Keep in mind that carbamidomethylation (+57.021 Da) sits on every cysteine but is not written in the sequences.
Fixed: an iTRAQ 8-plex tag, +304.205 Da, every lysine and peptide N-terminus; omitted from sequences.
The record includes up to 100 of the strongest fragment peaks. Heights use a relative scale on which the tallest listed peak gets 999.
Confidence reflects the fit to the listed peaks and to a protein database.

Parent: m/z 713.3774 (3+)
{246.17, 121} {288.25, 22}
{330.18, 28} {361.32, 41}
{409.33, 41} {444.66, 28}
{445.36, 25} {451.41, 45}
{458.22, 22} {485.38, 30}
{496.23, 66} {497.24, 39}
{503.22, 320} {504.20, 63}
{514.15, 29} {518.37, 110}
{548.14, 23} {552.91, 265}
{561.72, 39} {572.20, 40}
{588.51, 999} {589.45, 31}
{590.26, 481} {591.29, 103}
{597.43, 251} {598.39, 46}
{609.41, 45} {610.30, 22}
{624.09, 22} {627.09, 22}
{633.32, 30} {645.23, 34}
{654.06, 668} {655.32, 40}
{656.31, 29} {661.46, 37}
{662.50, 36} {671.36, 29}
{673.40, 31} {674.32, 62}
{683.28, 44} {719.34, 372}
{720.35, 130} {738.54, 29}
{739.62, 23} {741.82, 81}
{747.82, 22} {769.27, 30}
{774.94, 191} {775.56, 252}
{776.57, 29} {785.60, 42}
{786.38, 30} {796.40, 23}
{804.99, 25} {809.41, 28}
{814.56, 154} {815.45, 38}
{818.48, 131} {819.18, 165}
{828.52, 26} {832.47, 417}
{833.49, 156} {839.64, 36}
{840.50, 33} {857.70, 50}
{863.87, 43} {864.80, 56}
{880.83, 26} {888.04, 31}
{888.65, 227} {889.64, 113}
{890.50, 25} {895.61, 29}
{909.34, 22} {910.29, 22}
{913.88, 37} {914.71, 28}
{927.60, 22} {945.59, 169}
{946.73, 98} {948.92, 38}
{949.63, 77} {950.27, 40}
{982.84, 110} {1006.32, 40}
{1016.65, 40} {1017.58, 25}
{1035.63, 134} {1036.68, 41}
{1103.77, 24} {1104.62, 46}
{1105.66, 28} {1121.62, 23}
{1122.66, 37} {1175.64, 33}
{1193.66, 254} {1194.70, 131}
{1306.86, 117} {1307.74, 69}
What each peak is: y1 (451.41) | y4 (889.64) | y7 (1193.66) | y9++ (654.06) | b6 (888.65) | b7 (945.59) | y6-NH3 (1016.65) | b5-NH3 (814.56) | b7-H2O (927.60) | a2 (518.37) | b5-NH3 isotope (815.45) | y4 isotope (890.50) | y6-NH3 isotope (1017.58) | y7 isotope (1194.70)
Rank 1: LQVEGGGCSGFQYK - 95%
Modified residues: only the fixed ones | Molecular formula: C80[13C]14H148N24[15N]2O28S | Calculated monoisotopic mass: 2137.1087 Da | Mass error: +0.8 ppm | Explained intensity: 22% | Backbone bonds with an ion: 5 of 13 | From protein: Iron-sulfur cluster assembly 2 homolog, mitochondrial (Isca2, A0A8I5ZSL2)

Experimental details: The biological material was derived from Rattus rattus. Conditions of this sample: material: INS-1E insulinoma cells; strain: INS-1E. The digesting enzyme was trypsin. MS2 spectra: CID, acquired on LTQ Orbitrap Velos. Fragments were measured at unit resolution, so match them within 0.5 m/z.